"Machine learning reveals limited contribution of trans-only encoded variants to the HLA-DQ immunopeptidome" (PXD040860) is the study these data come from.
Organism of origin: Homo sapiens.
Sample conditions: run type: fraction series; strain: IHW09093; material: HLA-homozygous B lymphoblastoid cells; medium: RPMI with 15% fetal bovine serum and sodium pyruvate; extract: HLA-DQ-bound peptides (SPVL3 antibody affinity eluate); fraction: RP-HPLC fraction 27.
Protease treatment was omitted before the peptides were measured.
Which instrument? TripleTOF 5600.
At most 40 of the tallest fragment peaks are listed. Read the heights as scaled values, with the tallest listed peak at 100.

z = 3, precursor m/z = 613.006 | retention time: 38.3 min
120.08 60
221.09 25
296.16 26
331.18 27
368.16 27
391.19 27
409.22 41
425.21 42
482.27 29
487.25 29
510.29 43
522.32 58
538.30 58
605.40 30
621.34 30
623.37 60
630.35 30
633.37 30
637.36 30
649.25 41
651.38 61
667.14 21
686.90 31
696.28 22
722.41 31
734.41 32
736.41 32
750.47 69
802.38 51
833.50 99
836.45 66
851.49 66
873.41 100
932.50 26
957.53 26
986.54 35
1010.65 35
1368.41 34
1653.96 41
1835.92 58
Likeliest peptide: LSHSLLVTLASHLPSDF
Posterior probability: 0.99
Chemical formula: C84H133N21O25
Bond coverage: 11 of 16
Protein: Hemoglobin subunit alpha (HBA, P01966)
Protein positions: 102-118
Taxon: Bos taurus
Observed mass: 1835.996 Da
Stretches of unproven order: L1-S4, S11-H12, S15-D16
Matched peaks: imm(F) (120.08), y3 (368.16), internal-LASH (409.22), b4 (425.21), b5 (538.30), b12-H2O^2 (621.34), b12^2 (630.35), b6-H2O (633.37), b6 (651.38), b13^2 (686.90), b7 (750.47), y7 (802.38), b8-H2O (833.50), b16^2 (836.45), b8 (851.49), y8 (873.41), b16-H2O (1653.96)